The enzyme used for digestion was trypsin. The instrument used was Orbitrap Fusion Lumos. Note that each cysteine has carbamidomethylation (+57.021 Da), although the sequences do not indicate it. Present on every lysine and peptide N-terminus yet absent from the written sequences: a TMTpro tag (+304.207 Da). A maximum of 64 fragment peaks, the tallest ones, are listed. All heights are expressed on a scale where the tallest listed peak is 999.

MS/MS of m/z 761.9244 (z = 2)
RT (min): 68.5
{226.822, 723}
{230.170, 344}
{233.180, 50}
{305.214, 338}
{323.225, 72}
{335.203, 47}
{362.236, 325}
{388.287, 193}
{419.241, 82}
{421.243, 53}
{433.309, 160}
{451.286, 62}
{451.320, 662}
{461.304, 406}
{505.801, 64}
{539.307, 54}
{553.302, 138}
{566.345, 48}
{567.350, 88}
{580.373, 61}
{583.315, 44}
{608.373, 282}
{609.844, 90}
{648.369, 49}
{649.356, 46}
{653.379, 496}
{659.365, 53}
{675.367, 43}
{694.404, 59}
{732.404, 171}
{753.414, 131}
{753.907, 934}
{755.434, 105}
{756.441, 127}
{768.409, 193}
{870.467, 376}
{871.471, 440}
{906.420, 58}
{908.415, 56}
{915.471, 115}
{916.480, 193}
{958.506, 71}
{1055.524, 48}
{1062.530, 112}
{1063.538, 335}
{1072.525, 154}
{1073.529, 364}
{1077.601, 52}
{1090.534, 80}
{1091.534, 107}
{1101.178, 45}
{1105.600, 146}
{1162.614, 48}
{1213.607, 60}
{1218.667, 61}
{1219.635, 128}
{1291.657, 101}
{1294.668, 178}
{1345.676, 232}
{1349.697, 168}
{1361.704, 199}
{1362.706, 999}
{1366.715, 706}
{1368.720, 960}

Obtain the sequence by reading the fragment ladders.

The precursor at m/z 761.9244 with charge 2+ has a neutral mass of 1521.834 Da.

y series, reading in from the C-terminus, initial value water plus a proton (19.018):
y1 451.320: +432.302 = K(+304.21)
y2 566.345: +115.025 = D
y3 653.379: +87.034 = S
y4 768.409: +115.030 = D
y5 915.471: +147.062 = F
Going from the last y ion to the whole peptide (MH+): 607.37 = maybe F + R, after taking off the terminal +304.21; order not shown

b series, N-terminal end first, starting from the mass of a proton (1.007):
b1 362.236: +361.229 = G with the terminal +304.21
b2 461.304: +99.068 = V
b3 608.373: +147.069 = F
b4 755.434: +147.061 = F
b5 870.467: +115.033 = D
b7 1072.525: +202.058 = maybe A + M, or D + S; order not shown
Step from the final b ion to the whole peptide (MH+ - H2O): 432.31 = K(+304.21)

GVFFDSDK, calculated mass 1521.832 Da, is the peptide that was matched.

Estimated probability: 99%
Peak assignments: 305.21 [tag ion]; 362.24 [b1]; 433.31 [a2]; 451.32 [y1]; 461.30 [b2]; 566.35 [y2]; 580.37 [a3]; 608.37 [b3]; 653.38 [y3]; 753.41 [prec-NH3++]; 755.43 [b4]; 768.41 [y4]; 870.47 [b5]; 915.47 [y5]; 1072.53 [b7]